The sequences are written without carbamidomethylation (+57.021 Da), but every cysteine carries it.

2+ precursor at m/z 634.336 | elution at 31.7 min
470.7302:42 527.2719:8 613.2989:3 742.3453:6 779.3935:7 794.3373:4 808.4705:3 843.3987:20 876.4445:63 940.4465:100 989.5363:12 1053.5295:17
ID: TIIPTEYM(ox)GVK
ID confidence: 99%
Modified residues: oxidation on M8; Elemental formula: C57H94N12O18S; Theoretical neutral mass: 1266.6530 Da; Explained intensity: 97%; From protein: Fe-S cluster assembly factor HCF101, chloroplastic (HCF101, Q6STH5); Residues: 239-249; Neutral mass: 1266.657 Da
Assignments:
470.7302  y8++
527.2719  y9++
613.2989  y5
742.3453  y6
779.3935  y7-CH4SO
843.3987  y7
876.4445  y8-CH4SO
940.4465  y8
989.5363  y9-CH4SO
1053.5295  y9

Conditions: The sample comes from Arabidopsis thaliana. The sample was digested using trypsin. MS/MS acquired on Q Exactive.